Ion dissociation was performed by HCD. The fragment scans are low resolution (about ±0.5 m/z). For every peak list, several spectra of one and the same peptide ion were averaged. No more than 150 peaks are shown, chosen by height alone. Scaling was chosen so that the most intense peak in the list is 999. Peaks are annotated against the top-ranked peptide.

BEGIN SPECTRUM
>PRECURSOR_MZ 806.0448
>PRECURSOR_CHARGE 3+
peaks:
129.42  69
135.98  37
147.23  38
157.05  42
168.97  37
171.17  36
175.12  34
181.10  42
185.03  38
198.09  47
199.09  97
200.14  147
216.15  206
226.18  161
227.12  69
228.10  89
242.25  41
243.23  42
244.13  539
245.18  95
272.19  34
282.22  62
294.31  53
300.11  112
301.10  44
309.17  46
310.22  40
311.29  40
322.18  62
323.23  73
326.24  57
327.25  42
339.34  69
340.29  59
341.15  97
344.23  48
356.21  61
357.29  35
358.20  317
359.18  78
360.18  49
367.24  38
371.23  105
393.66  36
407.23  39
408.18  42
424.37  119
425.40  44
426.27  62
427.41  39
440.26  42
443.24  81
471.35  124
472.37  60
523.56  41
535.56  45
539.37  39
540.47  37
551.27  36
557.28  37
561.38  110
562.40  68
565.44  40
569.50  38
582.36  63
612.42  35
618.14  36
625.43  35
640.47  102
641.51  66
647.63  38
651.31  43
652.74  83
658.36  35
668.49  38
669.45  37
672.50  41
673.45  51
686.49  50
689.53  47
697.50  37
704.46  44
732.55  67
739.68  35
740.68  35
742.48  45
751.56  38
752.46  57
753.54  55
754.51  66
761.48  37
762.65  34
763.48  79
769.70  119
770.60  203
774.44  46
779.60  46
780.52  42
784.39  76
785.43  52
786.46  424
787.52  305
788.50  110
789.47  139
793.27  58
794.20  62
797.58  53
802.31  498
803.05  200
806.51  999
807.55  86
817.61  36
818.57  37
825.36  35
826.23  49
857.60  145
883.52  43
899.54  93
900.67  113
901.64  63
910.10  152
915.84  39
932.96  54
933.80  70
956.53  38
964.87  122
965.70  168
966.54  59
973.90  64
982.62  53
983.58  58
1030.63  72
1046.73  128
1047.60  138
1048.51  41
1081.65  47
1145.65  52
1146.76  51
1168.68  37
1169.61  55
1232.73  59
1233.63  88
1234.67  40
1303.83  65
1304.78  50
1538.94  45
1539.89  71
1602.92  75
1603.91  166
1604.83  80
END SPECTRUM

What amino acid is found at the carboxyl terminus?
Lysine [K].

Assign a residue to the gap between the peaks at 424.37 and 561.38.
That is a gap of 137.01, so it matches histidine (H) (residue mass 137.06).

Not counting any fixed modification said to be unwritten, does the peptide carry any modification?
Yes, the peptide carries oxidation on M14.

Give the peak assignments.
147.23 y1 +K
424.37 y3 +NY
561.38 y4 +H
689.53 y5 +Q
786.46 y6 +P
899.54 y7 +L
1046.73 y8 +M[Oxidation]
1145.65 y9 +V
1232.73 y10 +S
1303.83 y11 +A
652.74 y11^2
1602.92 y14 +PSD
802.31 y14^2
244.13 b2 +NE
358.20 b3 +N
471.35 b4 +I
557.28 b10^2
672.50 y5-NH3
226.18 b2-H2O
341.15 b3-NH3
582.36 b5-NH3
216.15 a2
658.36 a6
883.52 a8
359.18 b3+i
425.40 y3+i
1304.78 y11+i

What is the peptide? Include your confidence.
NENIQSQPSDASVM[Oxidation]LPQHNYK
Assignment confidence: almost certain, 99%
Also possible: none close

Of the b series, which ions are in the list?
b2, b3, b4 and b10.

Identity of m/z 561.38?
m/z 561.38, ion y4, the last 4 residues (HNYK), charge 1+.

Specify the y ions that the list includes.
y1, y3, y4, y5, y6, y7, y8, y9, y10, y11 and y14.